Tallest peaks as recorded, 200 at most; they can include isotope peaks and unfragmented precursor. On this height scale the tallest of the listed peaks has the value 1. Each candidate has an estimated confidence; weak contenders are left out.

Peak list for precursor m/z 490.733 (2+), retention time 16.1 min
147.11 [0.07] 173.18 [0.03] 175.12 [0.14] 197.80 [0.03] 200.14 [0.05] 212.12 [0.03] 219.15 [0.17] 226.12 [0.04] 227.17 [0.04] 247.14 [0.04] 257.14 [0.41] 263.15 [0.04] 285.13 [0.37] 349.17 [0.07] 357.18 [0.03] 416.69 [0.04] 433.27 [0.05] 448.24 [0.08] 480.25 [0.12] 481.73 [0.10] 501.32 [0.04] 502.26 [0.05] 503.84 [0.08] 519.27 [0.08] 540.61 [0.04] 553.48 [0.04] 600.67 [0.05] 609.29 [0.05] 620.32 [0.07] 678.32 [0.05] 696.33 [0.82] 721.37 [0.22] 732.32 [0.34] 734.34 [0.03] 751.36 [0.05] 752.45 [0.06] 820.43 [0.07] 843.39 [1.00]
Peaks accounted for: 175.12: y1, 480.25: y4, 609.29: y5, 696.33: y6, 843.39: y7, 285.13: b2, 678.32: y6-H2O, 257.14: a2, 481.73: precursor-H2O++
Sequence: HFSEYAAR
Reliability: confident
Competing matches: none
Theoretical neutral mass: 979.4512 Da
Explained intensity: 60%
Backbone bonds with an ion: 5 of 7
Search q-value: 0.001

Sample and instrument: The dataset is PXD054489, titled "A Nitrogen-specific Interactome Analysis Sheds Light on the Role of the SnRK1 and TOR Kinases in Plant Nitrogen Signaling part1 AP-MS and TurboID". Sample origin: Arabidopsis thaliana. AP-MS: IgG magnetic bead purification of GSrhino baits, on-bead Trypsin/Lys-C digest. PL-MS: TurboID biotinylation, streptavidin enrichment under denaturing conditions, on-bead digest plus acid elution. Nano-LC on 50 cm µPAC C18 column, Q Exactive DDA top5, positive mode. Sample conditions: strain: PSB-D cell culture; material: cell suspension culture cells. The proteins had been digested by trypsin. Tandem mass spectra were obtained on Q Exactive.